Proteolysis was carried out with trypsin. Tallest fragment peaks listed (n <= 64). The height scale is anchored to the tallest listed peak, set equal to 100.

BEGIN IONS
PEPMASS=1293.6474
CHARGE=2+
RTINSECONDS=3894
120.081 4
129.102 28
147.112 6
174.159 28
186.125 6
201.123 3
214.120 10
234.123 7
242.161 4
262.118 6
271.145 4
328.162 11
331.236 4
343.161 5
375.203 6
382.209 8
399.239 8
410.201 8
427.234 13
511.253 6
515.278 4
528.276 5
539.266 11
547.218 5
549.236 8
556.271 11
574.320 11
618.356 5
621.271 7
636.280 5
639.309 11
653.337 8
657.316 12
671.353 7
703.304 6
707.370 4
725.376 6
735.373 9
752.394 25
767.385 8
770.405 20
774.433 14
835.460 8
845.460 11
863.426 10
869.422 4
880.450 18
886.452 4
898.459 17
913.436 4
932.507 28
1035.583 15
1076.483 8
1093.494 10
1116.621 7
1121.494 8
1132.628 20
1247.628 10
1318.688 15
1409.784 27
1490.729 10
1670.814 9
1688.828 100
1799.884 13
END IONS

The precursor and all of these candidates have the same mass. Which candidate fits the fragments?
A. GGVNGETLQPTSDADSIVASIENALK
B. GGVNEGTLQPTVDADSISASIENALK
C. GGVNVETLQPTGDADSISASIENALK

GGVNVETLQPTGDADSISASIENALK, labeled C. Matched fragment ions of the b and y series: 7 for A, 11 for B and 18 for C.

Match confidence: very high
Matched peaks: 147.112 (y1) | 331.236 (y3) | 574.320 (y5) | 774.433 (y7) | 845.460 (y8) | 932.507 (y9) | 1132.628 (y11) | 1247.628 (y12) | 1318.688 (y13) | 1490.729 (y15) | 1688.828 (y17) | 214.120 (b3) | 328.162 (b4) | 427.234 (b5) | 556.271 (b6) | 657.316 (b7) | 770.405 (b8) | 898.459 (b9) | 129.102 (y1-18) | 1670.814 (y17-18) | 1799.884 (y18-17) | 410.201 (b5-17) | 639.309 (b7-18) | 752.394 (b8-18) | 880.450 (b9-18) | 186.125 (a3) | 528.276 (a6) | 201.123 (int SI) | 343.161 (int NVE)